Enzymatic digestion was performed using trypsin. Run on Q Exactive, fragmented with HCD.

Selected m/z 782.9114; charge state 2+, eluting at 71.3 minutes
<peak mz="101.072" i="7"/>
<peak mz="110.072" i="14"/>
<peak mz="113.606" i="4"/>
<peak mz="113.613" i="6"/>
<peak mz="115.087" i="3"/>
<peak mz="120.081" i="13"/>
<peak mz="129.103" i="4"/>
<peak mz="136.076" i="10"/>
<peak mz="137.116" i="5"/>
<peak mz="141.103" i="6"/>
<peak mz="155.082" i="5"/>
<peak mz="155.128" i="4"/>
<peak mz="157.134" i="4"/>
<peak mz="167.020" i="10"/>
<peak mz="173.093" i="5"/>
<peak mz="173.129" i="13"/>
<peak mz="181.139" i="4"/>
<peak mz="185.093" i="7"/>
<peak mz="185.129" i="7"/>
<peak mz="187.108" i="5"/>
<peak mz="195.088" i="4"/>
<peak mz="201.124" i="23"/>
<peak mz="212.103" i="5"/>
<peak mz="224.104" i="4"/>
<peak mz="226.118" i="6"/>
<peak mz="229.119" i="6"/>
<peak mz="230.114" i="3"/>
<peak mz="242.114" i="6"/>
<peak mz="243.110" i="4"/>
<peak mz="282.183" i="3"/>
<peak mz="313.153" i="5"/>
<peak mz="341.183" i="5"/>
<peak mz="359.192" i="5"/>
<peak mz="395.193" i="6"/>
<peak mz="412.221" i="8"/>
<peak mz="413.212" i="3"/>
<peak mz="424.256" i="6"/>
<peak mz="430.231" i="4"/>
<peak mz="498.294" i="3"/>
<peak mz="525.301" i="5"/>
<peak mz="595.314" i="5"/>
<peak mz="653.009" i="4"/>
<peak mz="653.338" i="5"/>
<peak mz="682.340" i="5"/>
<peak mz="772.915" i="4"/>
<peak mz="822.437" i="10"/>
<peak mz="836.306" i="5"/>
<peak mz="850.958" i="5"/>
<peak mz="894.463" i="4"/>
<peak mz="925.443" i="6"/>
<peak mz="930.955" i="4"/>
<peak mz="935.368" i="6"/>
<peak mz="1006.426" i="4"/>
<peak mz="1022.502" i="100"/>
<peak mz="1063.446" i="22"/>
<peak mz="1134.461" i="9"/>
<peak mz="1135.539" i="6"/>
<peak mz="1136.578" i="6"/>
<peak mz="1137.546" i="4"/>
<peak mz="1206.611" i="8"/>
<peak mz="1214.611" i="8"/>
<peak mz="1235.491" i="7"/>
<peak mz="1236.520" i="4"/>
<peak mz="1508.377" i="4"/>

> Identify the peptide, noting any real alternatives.
* ATSVALPGWSPSETR[+6.0201], 0.99

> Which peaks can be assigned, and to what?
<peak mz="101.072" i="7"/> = n/a
<peak mz="110.072" i="14"/> = n/a
<peak mz="113.606" i="4"/> = n/a
<peak mz="113.613" i="6"/> = n/a
<peak mz="115.087" i="3"/> = n/a
<peak mz="120.081" i="13"/> = n/a
<peak mz="129.103" i="4"/> = n/a
<peak mz="136.076" i="10"/> = n/a
<peak mz="137.116" i="5"/> = n/a
<peak mz="141.103" i="6"/> = n/a
<peak mz="155.082" i="5"/> = b2-H2O
<peak mz="155.128" i="4"/> = n/a
<peak mz="157.134" i="4"/> = n/a
<peak mz="167.020" i="10"/> = n/a
<peak mz="173.093" i="5"/> = b2
<peak mz="173.129" i="13"/> = n/a
<peak mz="181.139" i="4"/> = y1
<peak mz="185.093" i="7"/> = n/a
<peak mz="185.129" i="7"/> = n/a
<peak mz="187.108" i="5"/> = n/a
<peak mz="195.088" i="4"/> = n/a
<peak mz="201.124" i="23"/> = n/a
<peak mz="212.103" i="5"/> = n/a
<peak mz="224.104" i="4"/> = n/a
<peak mz="226.118" i="6"/> = n/a
<peak mz="229.119" i="6"/> = n/a
<peak mz="230.114" i="3"/> = n/a
<peak mz="242.114" i="6"/> = b3-H2O
<peak mz="243.110" i="4"/> = n/a
<peak mz="282.183" i="3"/> = y2
<peak mz="313.153" i="5"/> = n/a
<peak mz="341.183" i="5"/> = b4-H2O
<peak mz="359.192" i="5"/> = b4
<peak mz="395.193" i="6"/> = n/a
<peak mz="412.221" i="8"/> = b5-H2O
<peak mz="413.212" i="3"/> = n/a
<peak mz="424.256" i="6"/> = n/a
<peak mz="430.231" i="4"/> = b5
<peak mz="498.294" i="3"/> = n/a
<peak mz="525.301" i="5"/> = b6-H2O
<peak mz="595.314" i="5"/> = y5
<peak mz="653.009" i="4"/> = n/a
<peak mz="653.338" i="5"/> = y12++
<peak mz="682.340" i="5"/> = y6
<peak mz="772.915" i="4"/> = n/a
<peak mz="822.437" i="10"/> = n/a
<peak mz="836.306" i="5"/> = n/a
<peak mz="850.958" i="5"/> = n/a
<peak mz="894.463" i="4"/> = n/a
<peak mz="925.443" i="6"/> = y8
<peak mz="930.955" i="4"/> = n/a
<peak mz="935.368" i="6"/> = n/a
<peak mz="1006.426" i="4"/> = n/a
<peak mz="1022.502" i="100"/> = y9
<peak mz="1063.446" i="22"/> = n/a
<peak mz="1134.461" i="9"/> = n/a
<peak mz="1135.539" i="6"/> = n/a
<peak mz="1136.578" i="6"/> = b12-H2O
<peak mz="1137.546" i="4"/> = n/a
<peak mz="1206.611" i="8"/> = y11
<peak mz="1214.611" i="8"/> = n/a
<peak mz="1235.491" i="7"/> = n/a
<peak mz="1236.520" i="4"/> = n/a
<peak mz="1508.377" i="4"/> = n/a

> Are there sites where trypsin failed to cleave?
No.

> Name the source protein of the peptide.
Serine/threonine-protein kinase N2 (PKN2, Q16513), residues 351 to 365.